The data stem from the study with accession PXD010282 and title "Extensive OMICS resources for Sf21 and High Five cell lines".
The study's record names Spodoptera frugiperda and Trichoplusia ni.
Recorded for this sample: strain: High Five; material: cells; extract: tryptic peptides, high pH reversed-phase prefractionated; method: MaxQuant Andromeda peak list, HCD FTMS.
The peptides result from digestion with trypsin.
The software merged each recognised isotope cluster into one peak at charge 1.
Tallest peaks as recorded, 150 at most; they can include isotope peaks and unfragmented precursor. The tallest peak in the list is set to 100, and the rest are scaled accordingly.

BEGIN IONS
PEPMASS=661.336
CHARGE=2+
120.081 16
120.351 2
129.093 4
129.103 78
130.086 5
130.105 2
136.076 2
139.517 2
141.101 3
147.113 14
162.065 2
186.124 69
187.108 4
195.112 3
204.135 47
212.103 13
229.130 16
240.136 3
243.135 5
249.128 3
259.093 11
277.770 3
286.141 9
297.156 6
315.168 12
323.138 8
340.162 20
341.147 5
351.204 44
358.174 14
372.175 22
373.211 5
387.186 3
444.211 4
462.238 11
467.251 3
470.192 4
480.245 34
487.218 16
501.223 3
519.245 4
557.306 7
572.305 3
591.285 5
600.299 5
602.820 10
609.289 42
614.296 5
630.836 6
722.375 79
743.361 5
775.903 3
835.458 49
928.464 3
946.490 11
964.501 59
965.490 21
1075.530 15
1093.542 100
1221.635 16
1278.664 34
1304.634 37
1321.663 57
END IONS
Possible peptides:
#1 [Carbamyl]-GKEEILEEFGK, probability 90%
PTMs: carbamylation on the N-terminus
Monoisotopic mass: 1320.6561 Da
Cleavages seen: 10 of 10
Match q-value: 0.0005
Neutral mass: 1320.657 Da
Order taken from the database: none
Fragment matches: 120.081 -> F immonium, 129.103 -> y1-H2O, 130.086 -> y1-NH3, 130.105 -> y1-H2O isotope, 147.113 -> y1, 186.124 -> y2-H2O, 187.108 -> y2-NH3, 204.135 -> y2, 212.103 -> b2-NH3, 229.130 -> b2, 243.135 -> internal EI, 259.093 -> internal EE, 340.162 -> b3-H2O, 341.147 -> b3-NH3, 351.204 -> y3, 358.174 -> b3, 372.175 -> internal EEI, 387.186 -> internal KEE, 462.238 -> y4-H2O, 470.192 -> b4-NH3, 480.245 -> y4, 487.218 -> b4, 519.245 -> internal LEEF, 572.305 -> a5, 591.285 -> y5-H2O, 600.299 -> b5, 609.289 -> y5, 722.375 -> y6, 835.458 -> y7, 946.490 -> y8-H2O, 964.501 -> y8, 1075.530 -> y9-H2O, 1093.542 -> y9, 1221.635 -> y10, 1321.663 -> precursor